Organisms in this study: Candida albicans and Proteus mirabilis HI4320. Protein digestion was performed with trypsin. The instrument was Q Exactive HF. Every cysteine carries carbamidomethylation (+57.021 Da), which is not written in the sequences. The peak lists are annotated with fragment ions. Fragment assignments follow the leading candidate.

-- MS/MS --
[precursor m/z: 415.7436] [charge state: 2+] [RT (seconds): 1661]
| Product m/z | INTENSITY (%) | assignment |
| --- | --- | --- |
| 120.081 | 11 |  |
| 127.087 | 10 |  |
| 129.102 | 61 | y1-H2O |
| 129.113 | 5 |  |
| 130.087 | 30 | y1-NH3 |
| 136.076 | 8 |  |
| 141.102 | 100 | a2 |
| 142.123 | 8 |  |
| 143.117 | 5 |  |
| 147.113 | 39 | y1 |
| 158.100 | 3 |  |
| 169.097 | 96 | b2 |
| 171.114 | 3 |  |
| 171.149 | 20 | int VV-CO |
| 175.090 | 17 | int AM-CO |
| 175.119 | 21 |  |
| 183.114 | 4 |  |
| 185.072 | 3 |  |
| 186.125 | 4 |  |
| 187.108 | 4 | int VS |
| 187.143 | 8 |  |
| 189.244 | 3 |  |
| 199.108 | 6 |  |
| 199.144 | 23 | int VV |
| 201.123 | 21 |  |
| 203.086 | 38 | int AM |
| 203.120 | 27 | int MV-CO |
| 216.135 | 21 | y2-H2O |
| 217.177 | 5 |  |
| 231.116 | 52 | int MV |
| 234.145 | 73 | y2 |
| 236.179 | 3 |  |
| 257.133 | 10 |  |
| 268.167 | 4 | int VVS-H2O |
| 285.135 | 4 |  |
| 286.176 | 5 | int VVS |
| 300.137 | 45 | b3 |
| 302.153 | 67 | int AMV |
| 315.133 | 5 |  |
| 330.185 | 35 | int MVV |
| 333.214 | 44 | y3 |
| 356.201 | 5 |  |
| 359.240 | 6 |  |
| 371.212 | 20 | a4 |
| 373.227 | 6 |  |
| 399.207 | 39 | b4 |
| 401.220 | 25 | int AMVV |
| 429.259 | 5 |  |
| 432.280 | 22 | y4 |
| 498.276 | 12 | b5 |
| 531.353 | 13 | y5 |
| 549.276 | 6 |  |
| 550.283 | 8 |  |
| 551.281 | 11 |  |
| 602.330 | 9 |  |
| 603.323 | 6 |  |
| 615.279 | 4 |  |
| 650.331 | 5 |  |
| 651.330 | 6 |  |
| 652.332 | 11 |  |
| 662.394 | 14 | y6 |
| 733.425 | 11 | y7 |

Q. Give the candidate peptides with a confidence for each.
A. PAMVVVSK
Match confidence: 99%

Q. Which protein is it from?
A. Protein GrpE (grpE, B4F059, Proteus mirabilis), residues 196 to 203.

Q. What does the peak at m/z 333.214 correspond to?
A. That peak, m/z 333.214, is y3: the last 3 residues (VSK), charge 1+.

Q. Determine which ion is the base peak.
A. The ion a2 accounts for m/z 141.102: the first 2 residues (PA), charge 1+, minus CO.